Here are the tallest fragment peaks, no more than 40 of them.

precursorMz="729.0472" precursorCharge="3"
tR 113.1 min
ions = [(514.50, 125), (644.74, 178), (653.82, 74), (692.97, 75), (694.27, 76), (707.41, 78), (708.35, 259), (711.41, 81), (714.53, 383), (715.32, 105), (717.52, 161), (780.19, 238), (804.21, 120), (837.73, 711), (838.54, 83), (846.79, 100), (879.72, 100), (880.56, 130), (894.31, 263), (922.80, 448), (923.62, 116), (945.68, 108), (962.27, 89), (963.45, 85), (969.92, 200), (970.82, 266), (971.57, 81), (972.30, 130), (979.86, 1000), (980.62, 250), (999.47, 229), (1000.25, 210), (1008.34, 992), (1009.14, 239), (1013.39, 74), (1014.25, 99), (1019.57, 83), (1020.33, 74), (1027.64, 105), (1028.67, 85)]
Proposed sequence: [Carbamidomethyl]-IGNGLDDGVFLGPVIREDNK
Confidence: possible
Ions assigned: 644.74 [y(11)^2], 694.27 [y(12)^2], 780.19 [y(14)^2], 837.73 [y(15)^2], 894.31 [y(16)^2], 922.80 [y(17)^2], 979.86 [y(18)^2], 1008.34 [y(19)^2], 1027.64 [y(9)], 1028.67 [y(9)+i]

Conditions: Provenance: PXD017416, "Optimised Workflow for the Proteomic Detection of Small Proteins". Organism of origin: Bacillus subtilis subsp. subtilis str. 168. It compares small protein enrichment on small-pore solid phase material, alternative proteases to trypsin (Lys-C, Arg-C, chymotrypsin) and a proteogenomic search database, and applies the protocol to cells grown under 14 conditions. Sample details: strain: 168 trp+; material: cells; extract: Lys-C digest; method: LTQ Orbitrap Elite, CID. Proteins were proteolysed with trypsin. Fragmentation by CID. Fragment tolerance: 0.5 m/z.